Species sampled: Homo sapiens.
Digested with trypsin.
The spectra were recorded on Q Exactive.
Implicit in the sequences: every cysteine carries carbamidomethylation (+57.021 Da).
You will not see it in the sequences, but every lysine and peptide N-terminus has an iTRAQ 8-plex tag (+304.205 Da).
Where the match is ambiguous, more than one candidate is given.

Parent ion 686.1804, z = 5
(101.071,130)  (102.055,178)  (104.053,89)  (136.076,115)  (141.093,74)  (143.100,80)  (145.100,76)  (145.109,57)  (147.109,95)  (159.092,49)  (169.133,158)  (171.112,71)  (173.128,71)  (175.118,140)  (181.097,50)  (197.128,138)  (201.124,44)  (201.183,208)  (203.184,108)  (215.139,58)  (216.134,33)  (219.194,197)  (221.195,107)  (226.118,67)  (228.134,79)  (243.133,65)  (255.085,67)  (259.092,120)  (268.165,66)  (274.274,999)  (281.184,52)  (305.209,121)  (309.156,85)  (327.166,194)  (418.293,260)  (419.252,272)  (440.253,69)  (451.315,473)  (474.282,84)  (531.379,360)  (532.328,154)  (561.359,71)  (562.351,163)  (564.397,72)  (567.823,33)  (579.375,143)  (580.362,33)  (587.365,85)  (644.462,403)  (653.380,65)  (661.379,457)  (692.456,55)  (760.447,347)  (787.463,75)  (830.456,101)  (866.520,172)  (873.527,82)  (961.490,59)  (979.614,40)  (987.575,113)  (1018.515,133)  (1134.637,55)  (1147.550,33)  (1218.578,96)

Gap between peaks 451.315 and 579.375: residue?
That is a gap of 128.060, so it matches glutamine (Q) (residue mass 128.059).

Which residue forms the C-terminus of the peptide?
It is lysine (K).

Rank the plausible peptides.
  NLEVLNFFNNQIEELPTQISSLQK - 99%

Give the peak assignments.
451.315 -> y1; 579.375 -> y2; 692.456 -> y3; 866.520 -> y5; 979.614 -> y6; 653.380 -> y9^2; 419.252 -> b1; 661.379 -> b3; 760.447 -> b4; 873.527 -> b5; 987.575 -> b6; 1134.637 -> b7; 561.359 -> y2-H2O; 562.351 -> y2-NH3; 830.456 -> y12-NH3^2; 309.156 -> internal PTQ-H2O; 327.166 -> internal PTQ; 101.071 -> imm. Q; 102.055 -> imm. E; 305.209 -> cleaved tag
Likely co-fragmented peptide: LLIPVAEGMNEIWLR (3+, m/z 686.73): 175.118 -> y1; 474.282 -> y3; 531.379 -> b2; 587.365 -> y4; 644.462 -> b3; 961.490 -> y7; 1018.515 -> y8; 1147.550 -> y9; 1218.578 -> y10